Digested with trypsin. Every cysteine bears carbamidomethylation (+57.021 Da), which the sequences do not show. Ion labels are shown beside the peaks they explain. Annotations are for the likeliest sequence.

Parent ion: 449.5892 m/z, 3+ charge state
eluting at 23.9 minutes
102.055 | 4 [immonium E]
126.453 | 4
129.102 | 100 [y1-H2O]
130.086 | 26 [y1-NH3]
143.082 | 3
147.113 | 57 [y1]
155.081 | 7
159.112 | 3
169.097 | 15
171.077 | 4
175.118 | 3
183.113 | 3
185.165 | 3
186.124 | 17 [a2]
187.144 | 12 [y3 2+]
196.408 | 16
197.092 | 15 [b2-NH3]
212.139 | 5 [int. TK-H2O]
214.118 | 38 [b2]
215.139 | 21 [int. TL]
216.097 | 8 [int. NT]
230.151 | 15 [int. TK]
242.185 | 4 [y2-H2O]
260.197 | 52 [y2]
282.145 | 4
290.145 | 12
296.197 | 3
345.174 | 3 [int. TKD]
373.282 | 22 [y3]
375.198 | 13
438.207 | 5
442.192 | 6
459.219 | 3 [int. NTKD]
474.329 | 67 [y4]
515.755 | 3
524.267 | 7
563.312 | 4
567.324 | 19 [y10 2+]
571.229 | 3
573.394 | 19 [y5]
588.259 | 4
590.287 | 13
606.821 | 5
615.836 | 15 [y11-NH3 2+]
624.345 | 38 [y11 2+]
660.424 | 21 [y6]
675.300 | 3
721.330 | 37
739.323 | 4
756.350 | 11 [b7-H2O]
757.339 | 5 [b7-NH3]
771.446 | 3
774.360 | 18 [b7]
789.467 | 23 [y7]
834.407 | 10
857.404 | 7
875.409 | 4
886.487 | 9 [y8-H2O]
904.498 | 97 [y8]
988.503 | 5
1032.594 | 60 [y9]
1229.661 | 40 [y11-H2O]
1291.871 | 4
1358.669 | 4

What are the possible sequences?
- VNTKDESVTLLK (99%)

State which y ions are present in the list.
y1, y2, y3, y4, y5, y6, y7, y8, y9, y10 and y11.

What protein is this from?
1,3-beta-glucanosyltransferase (SMACR_06772, A0A8S8ZPZ2), residues 310 to 321.